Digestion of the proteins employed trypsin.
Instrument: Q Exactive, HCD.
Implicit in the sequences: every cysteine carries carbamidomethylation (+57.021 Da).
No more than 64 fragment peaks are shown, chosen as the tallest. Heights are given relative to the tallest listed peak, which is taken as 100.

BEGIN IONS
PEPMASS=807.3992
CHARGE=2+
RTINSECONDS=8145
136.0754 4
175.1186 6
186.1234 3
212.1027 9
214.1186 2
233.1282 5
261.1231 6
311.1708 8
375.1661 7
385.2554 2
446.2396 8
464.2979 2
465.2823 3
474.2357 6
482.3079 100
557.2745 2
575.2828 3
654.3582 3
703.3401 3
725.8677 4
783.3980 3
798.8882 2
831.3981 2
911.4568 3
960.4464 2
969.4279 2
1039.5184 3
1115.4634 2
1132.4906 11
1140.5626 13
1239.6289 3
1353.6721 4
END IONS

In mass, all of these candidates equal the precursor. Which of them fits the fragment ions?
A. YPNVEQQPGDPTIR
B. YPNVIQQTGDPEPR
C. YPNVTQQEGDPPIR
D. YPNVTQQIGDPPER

Candidate C.

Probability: 99%
Fragment ions: [(136.08, "imm Y"), (175.12, "y1"), (186.12, "internal NV-CO"), (212.10, "internal PN"), (214.12, "internal NV"), (233.13, "a2"), (261.12, "b2"), (311.17, "internal PNV"), (375.17, "b3"), (385.26, "y3"), (446.24, "a4"), (464.30, "y4-H2O"), (465.28, "y4-NH3"), (474.24, "b4"), (482.31, "y4"), (557.27, "b5-H2O"), (575.28, "b5"), (654.36, "y6"), (703.34, "b6"), (725.87, "y13++"), (783.40, "y7"), (798.89, "precursor-NH3++"), (831.40, "b7"), (911.46, "y8"), (960.45, "b8"), (1039.52, "y9"), (1115.46, "b10-NH3"), (1132.49, "b10"), (1140.56, "y10"), (1239.63, "y11"), (1353.67, "y12")]